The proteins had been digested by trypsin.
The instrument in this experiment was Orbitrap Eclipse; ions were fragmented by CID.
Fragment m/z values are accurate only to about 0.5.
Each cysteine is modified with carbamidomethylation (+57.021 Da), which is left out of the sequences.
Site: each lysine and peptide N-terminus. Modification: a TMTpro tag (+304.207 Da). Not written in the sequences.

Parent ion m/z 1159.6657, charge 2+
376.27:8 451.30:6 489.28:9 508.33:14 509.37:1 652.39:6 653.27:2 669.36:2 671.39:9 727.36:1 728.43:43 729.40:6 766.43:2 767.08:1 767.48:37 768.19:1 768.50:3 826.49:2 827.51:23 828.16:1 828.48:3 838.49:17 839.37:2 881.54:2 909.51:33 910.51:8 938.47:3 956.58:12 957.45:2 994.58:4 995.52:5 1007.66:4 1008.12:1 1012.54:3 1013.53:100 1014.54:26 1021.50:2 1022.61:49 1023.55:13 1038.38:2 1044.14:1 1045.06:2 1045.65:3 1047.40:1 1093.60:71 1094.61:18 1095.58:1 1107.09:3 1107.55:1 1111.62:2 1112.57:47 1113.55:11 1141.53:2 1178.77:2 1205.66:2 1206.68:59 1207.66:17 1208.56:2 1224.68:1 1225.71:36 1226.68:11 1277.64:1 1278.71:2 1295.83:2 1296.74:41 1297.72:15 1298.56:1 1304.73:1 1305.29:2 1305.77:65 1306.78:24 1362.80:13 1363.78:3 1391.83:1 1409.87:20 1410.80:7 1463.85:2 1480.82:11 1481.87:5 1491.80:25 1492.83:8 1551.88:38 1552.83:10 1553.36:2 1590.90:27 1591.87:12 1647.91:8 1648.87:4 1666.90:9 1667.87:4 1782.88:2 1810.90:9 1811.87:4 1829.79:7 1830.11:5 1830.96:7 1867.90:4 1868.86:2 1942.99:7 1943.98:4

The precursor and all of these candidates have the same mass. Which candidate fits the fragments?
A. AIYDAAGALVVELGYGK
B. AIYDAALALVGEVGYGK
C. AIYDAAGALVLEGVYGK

Which one? B, AIYDAALALVGEVGYGK. b and y ions matched: 20 for A, 32 for B and 22 for C.

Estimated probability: 0.99
Annotated peaks: 451.30 y1 +K | 508.33 y2 +G | 671.39 y3 +Y | 728.43 y4 +G | 827.51 y5 +V | 956.58 y6 +E | 1013.53 y7 +G | 1112.57 y8 +V | 1225.71 y9 +L | 1296.74 y10 +A | 1409.87 y11 +L | 1480.82 y12 +A | 1551.88 y13 +A | 1666.90 y14 +D | 1830.11 y15 +Y | 1942.99 y16 +I | 376.27 b1 +A | 489.28 b2 +I | 652.39 b3 +Y | 767.48 b4 +D | 838.49 b5 +A | 909.51 b6 +A | 1022.61 b7 +L | 1093.60 b8 +A | 1206.68 b9 +L | 1305.77 b10 +V | 1362.80 b11 +G | 1491.80 b12 +E | 1590.90 b13 +V | 1647.91 b14 +G | 1810.90 b15 +Y | 1867.90 b16 +G | 938.47 y6-H2O | 995.52 y7-H2O | 1278.71 y10-H2O | 1391.83 y11-H2O | 994.58 a7 | 1178.77 a9 | 509.37 y2 iso1 | 653.27 b3 iso1 | 729.40 y4 iso1 | 839.37 b5 iso1 | 910.51 b6 iso1 | 957.45 y6 iso1 | 1014.54 y7 iso1 | 1023.55 b7 iso1 | 1113.55 y8 iso1 | 1226.68 y9 iso1 | 1297.72 y10 iso1 | 1306.78 b10 iso1 | 1363.78 b11 iso1 | 1410.80 y11 iso1 | 1481.87 y12 iso1 | 1492.83 b12 iso1 | 1552.83 y13 iso1 | 1591.87 b13 iso1 | 1667.87 y14 iso1 | 1811.87 b15 iso1 | 1830.96 y15 iso1 | 1868.86 b16 iso1 | 1943.98 y16 iso1